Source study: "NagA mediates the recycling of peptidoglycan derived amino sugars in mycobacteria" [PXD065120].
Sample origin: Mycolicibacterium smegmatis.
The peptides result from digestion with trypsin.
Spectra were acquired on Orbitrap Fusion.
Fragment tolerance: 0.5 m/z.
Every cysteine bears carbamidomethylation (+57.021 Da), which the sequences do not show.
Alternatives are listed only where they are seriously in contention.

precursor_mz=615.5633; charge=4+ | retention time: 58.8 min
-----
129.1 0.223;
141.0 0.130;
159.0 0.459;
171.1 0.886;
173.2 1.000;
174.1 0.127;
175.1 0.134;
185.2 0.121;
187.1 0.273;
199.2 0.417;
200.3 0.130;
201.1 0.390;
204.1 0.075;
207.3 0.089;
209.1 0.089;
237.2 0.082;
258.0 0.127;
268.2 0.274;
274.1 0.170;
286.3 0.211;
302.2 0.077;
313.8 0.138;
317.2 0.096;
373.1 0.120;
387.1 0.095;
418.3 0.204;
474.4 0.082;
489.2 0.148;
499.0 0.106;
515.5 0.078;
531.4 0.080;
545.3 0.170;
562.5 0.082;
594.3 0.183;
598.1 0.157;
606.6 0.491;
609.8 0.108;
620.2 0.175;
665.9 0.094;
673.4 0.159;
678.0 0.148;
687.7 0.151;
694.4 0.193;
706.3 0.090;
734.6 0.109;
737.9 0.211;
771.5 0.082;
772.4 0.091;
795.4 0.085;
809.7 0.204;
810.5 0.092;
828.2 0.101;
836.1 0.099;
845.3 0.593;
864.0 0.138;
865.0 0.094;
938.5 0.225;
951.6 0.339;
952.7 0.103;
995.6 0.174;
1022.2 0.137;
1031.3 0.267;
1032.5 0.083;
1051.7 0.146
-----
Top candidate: VVSIADWADDTVHVSTHHATLGK
Posterior probability: 0.99
Mods: none
Precursor error: +0.0 ppm
Explained intensity: 44%
Backbone bonds with an ion: 14 of 22
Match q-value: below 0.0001
Protein's organism: Mycolicibacterium smegmatis
Observed mass: 2458.224 Da
Order not fixed by the main ion series: D6-W7, T11-V12, H13-V14, S15-H17, G22-K23
Marked peaks: 204.1 = y_2, 317.2 = y_3, 418.3 = y_4, 489.2 = y_5, 313.8 = y_6^2, 951.6 = y_9, 594.3 = y_11^2, 694.4 = y_13^2, 809.7 = y_15^2, 845.3 = y_16^2, 995.6 = y_18^2, 1031.3 = y_19^2, 199.2 = b_2, 286.3 = b_3, 771.5 = b_7, 129.1 = y_1-H2O, 1032.5 = y_10-H2O, 268.2 = b_3-H2O, 171.1 = a_2, 159.0 = W immonium, 952.7 = y_9 iso1